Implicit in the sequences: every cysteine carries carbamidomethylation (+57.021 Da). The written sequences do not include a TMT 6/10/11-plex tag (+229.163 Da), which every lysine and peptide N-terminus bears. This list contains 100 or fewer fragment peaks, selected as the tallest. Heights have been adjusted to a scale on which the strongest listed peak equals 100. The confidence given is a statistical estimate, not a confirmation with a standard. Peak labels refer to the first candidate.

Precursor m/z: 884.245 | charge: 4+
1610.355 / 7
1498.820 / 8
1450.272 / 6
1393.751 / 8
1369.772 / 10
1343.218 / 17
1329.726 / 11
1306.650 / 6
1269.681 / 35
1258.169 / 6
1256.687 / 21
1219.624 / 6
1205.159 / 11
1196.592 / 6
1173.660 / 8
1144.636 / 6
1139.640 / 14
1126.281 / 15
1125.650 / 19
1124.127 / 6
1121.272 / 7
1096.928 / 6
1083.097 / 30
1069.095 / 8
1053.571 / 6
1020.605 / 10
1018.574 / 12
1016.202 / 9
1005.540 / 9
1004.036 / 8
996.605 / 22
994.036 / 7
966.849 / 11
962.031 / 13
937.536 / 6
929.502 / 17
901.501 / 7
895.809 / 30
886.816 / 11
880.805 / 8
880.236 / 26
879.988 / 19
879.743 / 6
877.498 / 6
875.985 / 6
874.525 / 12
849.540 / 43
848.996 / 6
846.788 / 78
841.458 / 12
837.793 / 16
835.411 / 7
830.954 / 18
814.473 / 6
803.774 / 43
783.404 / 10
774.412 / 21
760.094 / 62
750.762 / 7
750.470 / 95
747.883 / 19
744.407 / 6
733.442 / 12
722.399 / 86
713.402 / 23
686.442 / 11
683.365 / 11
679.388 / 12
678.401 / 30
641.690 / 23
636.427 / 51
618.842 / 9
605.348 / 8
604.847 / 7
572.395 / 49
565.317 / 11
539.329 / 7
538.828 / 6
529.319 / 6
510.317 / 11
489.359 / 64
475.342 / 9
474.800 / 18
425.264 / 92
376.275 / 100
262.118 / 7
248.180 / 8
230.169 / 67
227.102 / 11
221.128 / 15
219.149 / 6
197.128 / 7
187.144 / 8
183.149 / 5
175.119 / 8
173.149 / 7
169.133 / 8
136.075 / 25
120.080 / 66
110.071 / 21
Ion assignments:
120.080  Imm-F
230.169  intact tag
262.118  int. NF
376.275  y1+
425.264  b3++
474.800  b4++
489.359  y2+
510.317  b5++
538.828  b6++
539.329  b6++ isotope
618.842  b7++
636.427  y3+
641.690  b11+++
679.388  b12+++
683.365  b8++
722.399  b13+++
733.442  y4-NH3+
747.883  b9++
750.470  y4+
760.094  b14+++
783.404  b10++
803.774  b15+++
846.788  b16+++
879.743  precursor-H2O++++
879.988  precursor-NH3++++
880.236  precursor-NH3++++ isotope
895.809  b17+++
962.031  b11++
966.849  b19+++
996.605  y6+
1018.574  b12++
1020.605  y13++
1053.571  b21+++
1083.097  b13++
1125.650  y7+
1139.640  b14++
1205.159  b15++
1256.687  y8+
1258.169  y17++
1269.681  b16++
1343.218  b17++
1369.772  y9+
1498.820  y10+
Best hit: FKDVAGCEEAKLEIMEFVNFLK (confident, 99%)
Chemical formula: C151[13C]16H265N31[15N]4O43S2 | Intensity explained: 67% | Protein's organism: Mus musculus | Residues whose order the peaks leave open: F1-D3

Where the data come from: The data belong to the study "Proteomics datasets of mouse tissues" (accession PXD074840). Species of origin: Mus musculus. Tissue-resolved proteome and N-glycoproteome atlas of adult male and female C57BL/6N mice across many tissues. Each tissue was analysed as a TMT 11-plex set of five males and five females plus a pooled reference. The sample: strain: C57BL/6N; sex: male and female mixed in TMT set. The proteins had been digested by trypsin. MS/MS on Orbitrap Exploris 240, fragmentation by HCD.